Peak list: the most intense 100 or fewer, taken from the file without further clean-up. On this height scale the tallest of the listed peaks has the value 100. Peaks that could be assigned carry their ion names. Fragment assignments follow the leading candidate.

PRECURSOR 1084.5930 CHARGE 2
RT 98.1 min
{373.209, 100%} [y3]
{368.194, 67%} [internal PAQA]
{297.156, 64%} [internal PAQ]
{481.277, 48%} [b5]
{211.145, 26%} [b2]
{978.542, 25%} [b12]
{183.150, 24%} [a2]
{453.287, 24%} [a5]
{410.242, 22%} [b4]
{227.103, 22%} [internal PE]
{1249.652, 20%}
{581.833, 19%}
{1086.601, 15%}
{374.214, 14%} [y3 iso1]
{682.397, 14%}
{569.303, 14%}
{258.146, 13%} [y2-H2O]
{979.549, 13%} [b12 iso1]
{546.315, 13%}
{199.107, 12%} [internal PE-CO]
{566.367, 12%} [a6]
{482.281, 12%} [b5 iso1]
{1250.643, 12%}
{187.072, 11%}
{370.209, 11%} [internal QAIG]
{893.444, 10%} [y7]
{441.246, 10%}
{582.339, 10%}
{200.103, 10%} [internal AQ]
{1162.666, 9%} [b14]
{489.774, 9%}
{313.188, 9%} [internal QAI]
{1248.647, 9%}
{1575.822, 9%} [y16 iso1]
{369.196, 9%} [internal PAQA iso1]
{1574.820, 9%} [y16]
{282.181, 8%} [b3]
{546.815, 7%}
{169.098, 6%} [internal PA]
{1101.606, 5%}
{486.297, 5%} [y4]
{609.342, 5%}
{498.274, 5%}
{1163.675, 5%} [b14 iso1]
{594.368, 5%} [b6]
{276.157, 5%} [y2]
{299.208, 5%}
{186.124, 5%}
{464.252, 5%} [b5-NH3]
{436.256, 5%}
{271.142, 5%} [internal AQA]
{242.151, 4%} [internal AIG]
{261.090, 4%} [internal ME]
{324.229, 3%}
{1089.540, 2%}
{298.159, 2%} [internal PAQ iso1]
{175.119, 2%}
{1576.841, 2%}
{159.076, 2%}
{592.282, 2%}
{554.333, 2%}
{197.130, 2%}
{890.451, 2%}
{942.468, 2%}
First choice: LPAQAIGAAGGALAIMEFIPEK
Reliability: high, 98%
Modified residues: none
Precursor error: +0.2 ppm
Intensity explained: 75%
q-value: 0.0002
Protein's organism: Arabidopsis thaliana
Measured neutral mass: 2167.171 Da
Order not shown by the fragments: L1-P2, G7-A12, L13-A14, M16-F18, E21-K22

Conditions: Sample from Arabidopsis thaliana. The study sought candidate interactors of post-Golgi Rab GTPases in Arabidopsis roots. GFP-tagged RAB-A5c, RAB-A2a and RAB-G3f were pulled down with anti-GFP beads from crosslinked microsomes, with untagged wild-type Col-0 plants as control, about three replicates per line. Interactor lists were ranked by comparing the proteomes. Experimental condition: strain: Col-0; material: roots; treatment: naphthyl acetic acid; dose: 5 µM; time: 3 days after treatment (17 days growth); medium: 0.3x Murashige and Skoog, 1% sucrose, liquid; extract: anti-GFP co-immunoprecipitation of crosslinked microsomes. The digest was prepared with trypsin. Recorded on Q Exactive.